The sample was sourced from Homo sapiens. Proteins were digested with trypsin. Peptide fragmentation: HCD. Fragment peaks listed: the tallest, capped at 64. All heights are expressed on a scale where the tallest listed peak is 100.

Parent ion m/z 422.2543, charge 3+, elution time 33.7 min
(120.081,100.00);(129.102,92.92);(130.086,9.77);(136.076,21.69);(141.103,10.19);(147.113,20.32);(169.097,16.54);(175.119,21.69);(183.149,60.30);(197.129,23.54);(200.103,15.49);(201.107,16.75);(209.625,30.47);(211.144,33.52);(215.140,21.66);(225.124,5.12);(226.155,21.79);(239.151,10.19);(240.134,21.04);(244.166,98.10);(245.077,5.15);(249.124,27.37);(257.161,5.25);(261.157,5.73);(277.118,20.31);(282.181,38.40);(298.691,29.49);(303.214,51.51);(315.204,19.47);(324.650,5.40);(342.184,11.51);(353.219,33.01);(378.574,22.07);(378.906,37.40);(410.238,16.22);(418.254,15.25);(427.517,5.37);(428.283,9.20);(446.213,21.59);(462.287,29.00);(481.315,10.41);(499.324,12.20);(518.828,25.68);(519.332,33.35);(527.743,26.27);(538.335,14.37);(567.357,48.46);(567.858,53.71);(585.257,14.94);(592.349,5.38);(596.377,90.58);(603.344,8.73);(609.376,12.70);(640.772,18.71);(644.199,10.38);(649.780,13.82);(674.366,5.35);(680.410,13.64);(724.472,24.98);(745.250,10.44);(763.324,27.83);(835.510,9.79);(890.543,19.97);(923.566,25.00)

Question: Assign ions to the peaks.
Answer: y1-H2O at 129.102; y1-NH3 at 130.086; y1 at 147.113; a2 at 201.107; y2-H2O at 226.155; y2 at 244.166; int PLA at 282.181; y6²⁺ at 298.691; y3 at 315.204; b3 at 342.184; int PALA at 353.219; y11³⁺ at 378.574; int PLAQ at 410.238; y8-NH3²⁺ at 418.254; y4 at 428.283; y9²⁺ at 462.287; y5 at 499.324; y10²⁺ at 518.828; y10²⁺ isotope at 519.332; int PLAQK at 538.335; y11²⁺ at 567.357; y11²⁺ isotope at 567.858; y6 at 596.377; y7 at 724.472; y8-NH3 at 835.510; y9 at 923.566

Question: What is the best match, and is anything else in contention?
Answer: MPLAQKPALAPK [high, 99%]